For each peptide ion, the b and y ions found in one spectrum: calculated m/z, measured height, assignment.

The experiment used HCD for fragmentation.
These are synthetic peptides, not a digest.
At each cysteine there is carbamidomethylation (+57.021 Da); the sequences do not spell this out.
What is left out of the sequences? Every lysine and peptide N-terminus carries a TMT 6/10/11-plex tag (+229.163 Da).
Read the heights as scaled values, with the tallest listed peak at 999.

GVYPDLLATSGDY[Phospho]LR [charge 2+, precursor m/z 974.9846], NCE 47
m/z 287.192 I 999 <b(1)>;
m/z 386.260 I 579 <b(2)>;
m/z 175.119 I 440 <y(1)>;
m/z 761.403 I 360 <b(5)>;
m/z 549.323 I 250 <b(3)>;
m/z 531.233 I 210 <y(3)>;
m/z 288.203 I 90 <y(2)>;
m/z 874.487 I 90 <b(6)>;
m/z 703.281 I 40 <y(5)>;
m/z 790.313 I 30 <y(6)>;
m/z 987.571 I 30 <b(7)>;
m/z 646.260 I 20 <y(4)>;
m/z 891.361 I 20 <y(7)>;
m/z 962.398 I 20 <y(8)>;
m/z 1188.566 I 20 <y(10)>

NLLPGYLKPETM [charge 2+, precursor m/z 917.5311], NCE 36
m/z 457.297 I 999 <b(2)>;
m/z 570.381 I 799 <b(3)>;
m/z 344.213 I 579 <b(1)>;
m/z 679.434 I 230 <b(8)^2+>;
m/z 1264.681 I 210 <y(9)>;
m/z 834.459 I 120 <y(5)>;
m/z 477.201 I 60 <y(4)>;
m/z 792.482 I 50 <b(10)^2+>;
m/z 887.519 I 50 <b(6)>;
m/z 947.543 I 40 <y(6)>;
m/z 1000.603 I 40 <b(7)>;
m/z 251.106 I 30 <y(2)>;
m/z 724.456 I 30 <b(5)>;
m/z 632.844 I 20 <y(9)^2+>;
m/z 843.006 I 20 <b(11)^2+>;
m/z 1110.607 I 20 <y(7)>;
m/z 1167.628 I 20 <y(8)>;
m/z 1377.765 I 20 <y(10)>;
m/z 667.434 I 10 <b(4)>

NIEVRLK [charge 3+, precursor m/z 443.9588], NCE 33
m/z 372.768 I 999 <y(4)^2+>;
m/z 586.340 I 360 <b(3)>;
m/z 376.276 I 160 <y(1)>;
m/z 489.360 I 150 <y(2)>;
m/z 457.297 I 140 <b(2)>;
m/z 421.258 I 100 <b(5)^2+>;
m/z 344.213 I 80 <b(1)>;
m/z 493.832 I 30 <y(6)^2+>;
m/z 685.408 I 20 <b(4)>;
m/z 323.234 I 10 <y(3)^2+>;
m/z 437.290 I 10 <y(5)^2+>

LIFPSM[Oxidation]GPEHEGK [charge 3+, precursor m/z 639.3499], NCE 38
m/z 433.297 I 999 <y(2)>;
m/z 562.340 I 929 <y(3)>;
m/z 603.407 I 919 <b(3)>;
m/z 456.338 I 649 <b(2)>;
m/z 350.203 I 559 <y(4)^2+>;
m/z 343.254 I 430 <b(1)>;
m/z 699.399 I 330 <y(4)>;
m/z 491.761 I 210 <y(7)^2+>;
m/z 787.492 I 190 <b(5)>;
m/z 376.276 I 160 <y(1)>;
m/z 463.251 I 150 <y(6)^2+>;
m/z 828.441 I 100 <y(5)>;
m/z 982.516 I 100 <y(7)>;
m/z 657.321 I 80 <y(10)^2+>;
m/z 925.494 I 70 <y(6)>;
m/z 991.548 I 70 <b(7)>;
m/z 1217.644 I 40 <b(9)>;
m/z 565.279 I 30 <y(8)^2+>;
m/z 677.855 I 30 <b(10)^2+>;
m/z 730.856 I 30 <y(11)^2+>;
m/z 934.527 I 30 <b(6)>;
m/z 608.795 I 20 <y(9)^2+>;
m/z 742.376 I 20 <b(11)^2+>;
m/z 414.724 I 10 <y(5)^2+>

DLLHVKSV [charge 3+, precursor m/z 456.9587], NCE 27
m/z 354.716 I 999 <b(4)^2+>;
m/z 571.365 I 609 <b(3)>;
m/z 562.376 I 579 <y(3)>;
m/z 661.445 I 390 <y(4)>;
m/z 399.755 I 240 <y(5)^2+>;
m/z 404.250 I 240 <b(5)^2+>;
m/z 458.281 I 140 <b(2)>;
m/z 708.424 I 90 <b(4)>;
m/z 345.197 I 70 <b(1)>;
m/z 512.839 I 50 <y(7)^2+>;
m/z 626.395 I 40 <b(7)^2+>;
m/z 205.118 I 30 <y(2)>;
m/z 798.503 I 30 <y(5)>;
m/z 118.086 I 20 <y(1)>;
m/z 331.226 I 20 <y(4)^2+>;
m/z 582.879 I 20 <b(6)^2+>

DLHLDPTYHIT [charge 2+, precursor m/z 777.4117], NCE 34
m/z 823.451 I 999 <b(5)>;
m/z 412.229 I 669 <b(5)^2+>;
m/z 595.340 I 330 <b(3)>;
m/z 345.197 I 320 <b(1)>;
m/z 511.279 I 250 <b(7)^2+>;
m/z 661.341 I 250 <b(9)^2+>;
m/z 458.281 I 230 <b(2)>;
m/z 708.424 I 230 <b(4)>;
m/z 370.208 I 200 <y(3)>;
m/z 1184.615 I 170 <b(8)>;
m/z 592.811 I 120 <b(8)^2+>;
m/z 460.756 I 80 <b(6)^2+>;
m/z 731.372 I 80 <y(6)>;
m/z 717.883 I 70 <b(10)^2+>;
m/z 1021.552 I 70 <b(7)>;
m/z 233.150 I 30 <y(2)>;
m/z 533.272 I 30 <y(4)>;
m/z 120.066 I 20 <y(1)>;
m/z 920.504 I 20 <b(6)>;
m/z 846.399 I 10 <y(7)>;
m/z 1209.626 I 10 <y(10)>